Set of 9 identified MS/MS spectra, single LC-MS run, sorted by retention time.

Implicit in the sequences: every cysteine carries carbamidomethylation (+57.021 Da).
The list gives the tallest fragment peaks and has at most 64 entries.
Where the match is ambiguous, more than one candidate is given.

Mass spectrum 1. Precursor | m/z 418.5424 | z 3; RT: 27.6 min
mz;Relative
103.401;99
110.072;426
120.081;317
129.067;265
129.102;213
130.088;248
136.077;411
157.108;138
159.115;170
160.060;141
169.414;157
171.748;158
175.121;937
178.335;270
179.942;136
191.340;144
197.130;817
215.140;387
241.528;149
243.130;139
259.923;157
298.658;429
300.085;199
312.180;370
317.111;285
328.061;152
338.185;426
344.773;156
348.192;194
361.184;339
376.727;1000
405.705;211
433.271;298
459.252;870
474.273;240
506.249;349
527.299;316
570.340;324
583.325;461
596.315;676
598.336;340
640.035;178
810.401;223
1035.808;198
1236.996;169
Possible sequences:
1) EISNDVHFHR (prob. 99%)
Modified residues: none | Measured neutral mass: 1252.605 Da | Order not shown by the fragments: E1-I2, S3-N4
Assignments: 110.072: H immonium, 120.081: F immonium, 157.108: y1-H2O, 175.121: y1, 215.140: a2, 243.130: b2, 298.658: y4^2, 312.180: y2, 317.111: int(SND), 348.192: y5^2, 405.705: y6^2, 459.252: y3, 506.249: y8^2, 596.315: y4, 810.401: y6

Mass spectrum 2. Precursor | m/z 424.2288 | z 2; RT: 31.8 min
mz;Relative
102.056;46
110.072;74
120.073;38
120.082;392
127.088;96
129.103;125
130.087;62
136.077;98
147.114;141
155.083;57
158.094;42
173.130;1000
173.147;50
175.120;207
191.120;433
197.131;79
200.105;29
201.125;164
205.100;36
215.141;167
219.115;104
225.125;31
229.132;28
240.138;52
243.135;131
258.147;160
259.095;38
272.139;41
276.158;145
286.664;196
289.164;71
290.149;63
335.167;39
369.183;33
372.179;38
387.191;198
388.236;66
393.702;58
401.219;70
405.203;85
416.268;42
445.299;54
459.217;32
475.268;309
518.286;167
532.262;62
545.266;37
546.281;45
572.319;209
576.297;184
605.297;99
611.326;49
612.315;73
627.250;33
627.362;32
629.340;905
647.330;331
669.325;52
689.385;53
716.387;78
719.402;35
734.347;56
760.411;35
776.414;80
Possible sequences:
1) AFGPSVNR (prob. 99%)
Modified residues: none | Measured neutral mass: 846.443 Da | Order not shown by the fragments: none
Assignments: 120.082: F immonium, 158.094: y1-NH3, 175.120: y1, 191.120: a2, 219.115: b2, 229.132: y4-H2O^2, 272.139: y2-NH3, 286.664: y5^2, 289.164: y2, 388.236: y3, 475.268: y4, 572.319: y5, 611.326: y6-H2O, 612.315: y6-NH3, 629.340: y6, 776.414: y7

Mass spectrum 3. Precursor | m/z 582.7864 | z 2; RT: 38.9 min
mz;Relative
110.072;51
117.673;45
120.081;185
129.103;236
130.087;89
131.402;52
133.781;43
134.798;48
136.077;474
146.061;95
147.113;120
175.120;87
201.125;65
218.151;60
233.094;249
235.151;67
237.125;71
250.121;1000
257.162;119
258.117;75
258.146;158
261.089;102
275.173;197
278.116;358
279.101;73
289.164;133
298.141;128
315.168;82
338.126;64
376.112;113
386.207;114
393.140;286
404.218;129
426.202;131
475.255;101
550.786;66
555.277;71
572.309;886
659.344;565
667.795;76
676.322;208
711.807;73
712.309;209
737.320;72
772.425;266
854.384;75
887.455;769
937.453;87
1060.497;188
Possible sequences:
1) NYDLSPAEQK (prob. 99%)
Modified residues: none | Measured neutral mass: 1163.558 Da | Order not shown by the fragments: N1-Y2
Assignments: 129.103: y1-H2O, 130.087: y1-NH3, 136.077: Y immonium, 147.113: y1, 201.125: int(LS), 250.121: a2, 257.162: y2-H2O, 258.146: y2-NH3, 261.089: b2-NH3, 275.173: y2, 278.116: b2, 279.101: int(YD), 298.141: int(PAE), 386.207: y3-H2O, 393.140: b3, 404.218: y3, 426.202: int(PAEQ), 475.255: y4, 555.277: y5-NH3, 572.309: y5, 659.344: y6, 772.425: y7, 887.455: y8

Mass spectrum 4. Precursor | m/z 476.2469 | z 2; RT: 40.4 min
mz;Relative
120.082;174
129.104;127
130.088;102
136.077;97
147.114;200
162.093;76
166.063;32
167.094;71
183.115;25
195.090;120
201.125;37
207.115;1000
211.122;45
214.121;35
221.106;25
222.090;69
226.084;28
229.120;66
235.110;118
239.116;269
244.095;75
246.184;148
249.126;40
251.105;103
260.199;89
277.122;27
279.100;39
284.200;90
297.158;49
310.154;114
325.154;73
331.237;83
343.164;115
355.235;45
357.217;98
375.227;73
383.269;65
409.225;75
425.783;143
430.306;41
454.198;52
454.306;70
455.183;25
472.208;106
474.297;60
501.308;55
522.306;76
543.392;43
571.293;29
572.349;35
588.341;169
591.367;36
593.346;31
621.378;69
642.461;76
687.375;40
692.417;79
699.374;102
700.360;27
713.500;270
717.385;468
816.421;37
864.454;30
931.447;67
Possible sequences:
1) SFENVEVK (prob. 99%)
Modified residues: none | Measured neutral mass: 950.479 Da | Order not shown by the fragments: none
Assignments: 120.082: F immonium, 129.104: y1-H2O, 130.088: y1-NH3, 147.114: y1, 201.125: int(VE-CO), 207.115: a2, 214.121: int(NV), 226.084: int(EN-H2O), 229.120: int(VE), 235.110: b2, 244.095: int(EN), 246.184: y2, 249.126: int(FE-CO), 277.122: int(FE), 325.154: int(ENV-H2O), 343.164: int(ENV), 357.217: y3-H2O, 375.227: y3, 472.208: int(ENVE), 474.297: y4, 588.341: y5, 699.374: y6-H2O, 700.360: y6-NH3, 717.385: y6, 864.454: y7
Looks chimeric with: THAVLVALK, charge 2, m/z 476.31; its peaks: 239.116: b2, 260.199: y2, 310.154: b3, 331.237: y3, 409.225: b4, 430.306: y4, 522.306: b5, 543.392: y5, 621.378: b6, 642.461: y6, 692.417: b7, 713.500: y7

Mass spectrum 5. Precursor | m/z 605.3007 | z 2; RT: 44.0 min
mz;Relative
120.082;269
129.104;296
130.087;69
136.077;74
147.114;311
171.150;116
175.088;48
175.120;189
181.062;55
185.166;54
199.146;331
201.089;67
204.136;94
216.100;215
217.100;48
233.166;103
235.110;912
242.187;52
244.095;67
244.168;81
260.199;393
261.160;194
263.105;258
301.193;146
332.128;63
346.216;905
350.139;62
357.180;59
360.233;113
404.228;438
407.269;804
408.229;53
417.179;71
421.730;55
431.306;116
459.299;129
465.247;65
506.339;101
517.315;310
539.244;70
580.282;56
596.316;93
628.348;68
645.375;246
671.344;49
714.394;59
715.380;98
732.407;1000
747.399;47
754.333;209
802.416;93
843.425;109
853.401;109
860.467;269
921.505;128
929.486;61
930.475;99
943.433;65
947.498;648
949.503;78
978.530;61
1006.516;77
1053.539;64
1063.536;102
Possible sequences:
1) DFSQSQLGTAR (prob. 99%)
Modified residues: none | Measured neutral mass: 1208.587 Da | Order not shown by the fragments: D1-F2, G8-A10
Assignments: 120.082: F immonium, 175.120: y1, 216.100: int(SQ), 235.110: a2, 263.105: b2, 332.128: b3-H2O, 350.139: b3, 404.228: y4, 421.730: y8-H2O^2, 465.247: y9-H2O^2, 517.315: y5, 628.348: y6-NH3, 645.375: y6, 714.394: y7-H2O, 715.380: y7-NH3, 732.407: y7, 860.467: y8, 929.486: y9-H2O, 930.475: y9-NH3, 947.498: y9

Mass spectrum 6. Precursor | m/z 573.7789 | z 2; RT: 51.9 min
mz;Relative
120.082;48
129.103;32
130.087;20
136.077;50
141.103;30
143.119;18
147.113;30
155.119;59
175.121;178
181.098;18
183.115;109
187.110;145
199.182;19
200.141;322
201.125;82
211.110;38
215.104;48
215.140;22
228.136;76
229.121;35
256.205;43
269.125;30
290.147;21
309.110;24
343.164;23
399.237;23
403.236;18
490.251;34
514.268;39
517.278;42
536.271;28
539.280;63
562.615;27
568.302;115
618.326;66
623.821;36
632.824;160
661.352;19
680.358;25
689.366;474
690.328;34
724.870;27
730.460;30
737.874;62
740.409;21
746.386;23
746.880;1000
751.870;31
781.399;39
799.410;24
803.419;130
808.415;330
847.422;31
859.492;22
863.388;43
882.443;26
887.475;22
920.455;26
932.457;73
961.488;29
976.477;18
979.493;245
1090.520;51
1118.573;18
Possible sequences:
1) DVEINNWEK (prob. 90%)
Modified residues: none | Measured neutral mass: 1145.543 Da | Order not shown by the fragments: D1-V2, N5-E8
Assignments: 129.103: y1-H2O, 130.087: y1-NH3, 147.113: y1, 187.110: a2, 215.104: b2, 690.328: y5, 803.419: y6, 932.457: y7

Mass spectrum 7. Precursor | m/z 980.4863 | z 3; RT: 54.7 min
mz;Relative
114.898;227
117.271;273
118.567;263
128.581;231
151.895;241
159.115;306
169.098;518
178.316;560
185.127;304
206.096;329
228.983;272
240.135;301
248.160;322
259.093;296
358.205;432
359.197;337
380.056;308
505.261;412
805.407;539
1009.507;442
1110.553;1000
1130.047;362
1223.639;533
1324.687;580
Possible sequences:
1) VSAGSGQNLASQTYNHTITGFATQEQTK (prob. 90%)
Modified residues: none | Measured neutral mass: 2938.437 Da | Order not shown by the fragments: V1-H16, G20-F21, A22-Q24, E25-Q26, T27-K28
Assignments: 159.115: a2, 169.098: b2-H2O, 240.135: b3-H2O, 248.160: y2, 358.205: y3-H2O, 359.197: y3-NH3, 505.261: y4, 805.407: y7, 1009.507: y9, 1110.553: y10, 1223.639: y11, 1324.687: y12

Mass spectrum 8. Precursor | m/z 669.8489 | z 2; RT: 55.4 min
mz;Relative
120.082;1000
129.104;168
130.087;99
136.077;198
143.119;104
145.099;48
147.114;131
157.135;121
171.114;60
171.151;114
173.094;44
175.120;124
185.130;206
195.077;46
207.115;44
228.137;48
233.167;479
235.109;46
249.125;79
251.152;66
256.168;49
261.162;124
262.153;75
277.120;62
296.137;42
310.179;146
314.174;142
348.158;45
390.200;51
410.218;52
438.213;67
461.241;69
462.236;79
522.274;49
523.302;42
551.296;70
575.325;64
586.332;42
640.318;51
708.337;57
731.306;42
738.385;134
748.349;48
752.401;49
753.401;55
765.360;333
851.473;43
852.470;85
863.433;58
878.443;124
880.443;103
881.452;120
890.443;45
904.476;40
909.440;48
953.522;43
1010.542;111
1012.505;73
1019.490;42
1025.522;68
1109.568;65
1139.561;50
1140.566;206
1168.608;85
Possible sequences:
1) LAEFIGGENNFK (prob. 90%)
Modified residues: none | Measured neutral mass: 1337.683 Da | Order not shown by the fragments: L1-A2, G7-E8, N9-F11
Assignments: 120.082: F immonium, 129.104: y1-H2O, 130.087: y1-NH3, 147.114: y1, 157.135: a2, 185.130: b2, 228.137: int(IGG), 314.174: b3, 348.158: int(AEF), 461.241: b4, 522.274: y4, 708.337: y6, 765.360: y7, 878.443: y8, 1025.522: y9

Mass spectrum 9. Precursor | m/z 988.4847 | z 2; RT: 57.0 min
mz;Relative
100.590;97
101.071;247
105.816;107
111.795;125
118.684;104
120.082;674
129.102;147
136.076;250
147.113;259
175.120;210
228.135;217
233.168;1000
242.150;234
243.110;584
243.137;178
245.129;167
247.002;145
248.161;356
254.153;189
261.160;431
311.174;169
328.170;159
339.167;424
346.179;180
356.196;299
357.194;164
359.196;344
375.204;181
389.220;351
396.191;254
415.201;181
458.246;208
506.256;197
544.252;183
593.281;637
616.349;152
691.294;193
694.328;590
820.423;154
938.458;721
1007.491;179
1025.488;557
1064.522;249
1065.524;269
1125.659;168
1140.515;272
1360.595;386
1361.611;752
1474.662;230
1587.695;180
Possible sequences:
1) FLQNLGYDSPFTSEETK (prob. 90%)
Modified residues: none | Measured neutral mass: 1974.955 Da | Order not shown by the fragments: F1-L2, N4-L5, G6-Y7, P10-F11, S13-E15
Assignments: 101.071: Q immonium, 120.082: F immonium, 129.102: y1-H2O, 136.076: Y immonium, 147.113: y1, 228.135: int(NL), 233.168: a2, 242.150: int(LQ), 243.110: int(QN), 245.129: int(PF), 248.161: y2, 261.160: b2, 328.170: int(PFT-H2O), 346.179: int(PFT), 356.196: int(LQN), 359.196: y3-H2O, 389.220: b3, 593.281: y5, 616.349: b5, 691.294: int(PFTSEE), 694.328: y6, 938.458: y8, 1025.488: y9, 1140.515: y10, 1360.595: y12

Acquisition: Cleavage enzyme: trypsin. Mass spectrometer: Orbitrap Fusion Lumos. Fragmentation method: HCD.